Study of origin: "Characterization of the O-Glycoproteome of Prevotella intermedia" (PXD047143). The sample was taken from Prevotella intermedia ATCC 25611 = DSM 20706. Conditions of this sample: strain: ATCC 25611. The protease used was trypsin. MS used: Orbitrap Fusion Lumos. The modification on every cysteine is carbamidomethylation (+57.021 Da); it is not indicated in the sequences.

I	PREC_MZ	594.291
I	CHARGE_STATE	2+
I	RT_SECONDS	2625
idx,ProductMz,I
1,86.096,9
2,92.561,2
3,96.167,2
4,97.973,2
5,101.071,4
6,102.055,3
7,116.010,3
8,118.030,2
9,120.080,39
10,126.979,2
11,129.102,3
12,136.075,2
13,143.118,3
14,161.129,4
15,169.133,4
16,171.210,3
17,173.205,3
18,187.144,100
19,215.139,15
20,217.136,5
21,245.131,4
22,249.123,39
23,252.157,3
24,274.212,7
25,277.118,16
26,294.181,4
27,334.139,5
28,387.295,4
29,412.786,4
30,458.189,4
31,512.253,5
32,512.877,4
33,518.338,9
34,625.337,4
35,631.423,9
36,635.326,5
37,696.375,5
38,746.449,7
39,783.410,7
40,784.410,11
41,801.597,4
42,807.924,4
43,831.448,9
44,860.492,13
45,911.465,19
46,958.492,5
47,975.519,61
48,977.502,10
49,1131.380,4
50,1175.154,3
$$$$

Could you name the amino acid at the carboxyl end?
Lysine, K.

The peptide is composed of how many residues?
Length: 11 residues.

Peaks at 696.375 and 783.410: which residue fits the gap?
Spacing 87.035 -> serine (S), residue mass 87.032.

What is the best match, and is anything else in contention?
1. FEGASALSMFK | 0.99

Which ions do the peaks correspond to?
294.181  y2 +FK
512.253  y4 +SM
625.337  y5 +L
696.375  y6 +A
783.410  y7 +S
911.465  y9 +GA
277.118  b2 +FE
334.139  b3 +G
129.102  y1-H2O
249.123  a2
86.096  Imm-L/I
102.055  Imm-E
120.080  Imm-F

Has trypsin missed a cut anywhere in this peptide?
No, none.

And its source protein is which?
Adhesin (CUC04_01100, A0A2G9IEB8), residues 516 to 526; number of other genes with the same peptide: 7.

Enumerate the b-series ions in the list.
b2 and b3.